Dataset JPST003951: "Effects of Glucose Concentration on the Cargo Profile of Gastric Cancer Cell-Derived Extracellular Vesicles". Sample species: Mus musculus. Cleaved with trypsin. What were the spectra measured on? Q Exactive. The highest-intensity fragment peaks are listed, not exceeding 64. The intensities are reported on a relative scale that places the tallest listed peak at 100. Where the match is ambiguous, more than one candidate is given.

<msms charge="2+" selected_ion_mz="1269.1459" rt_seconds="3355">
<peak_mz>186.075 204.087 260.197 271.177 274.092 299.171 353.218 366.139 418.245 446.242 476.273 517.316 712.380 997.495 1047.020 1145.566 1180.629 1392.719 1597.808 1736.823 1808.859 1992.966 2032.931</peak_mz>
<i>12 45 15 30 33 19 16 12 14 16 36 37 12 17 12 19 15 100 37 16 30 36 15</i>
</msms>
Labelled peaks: {"y2": 260.197, "y4": 476.273, "y10": 1180.629, "y12": 1392.719, "y16": 1736.823, "y19": 1992.966, "b4": 299.171, "b5": 446.242, "b13": 1145.566, "b8-18": 712.380, "a4": 271.177, "a5": 418.245}
Candidates: {"GAGLFVGQAGTADPDKFQGMISELK": "90%"}
Mods: none | Intensity explained: 55% | Protein's organism: Mus musculus | Observed mass: 2536.277 Da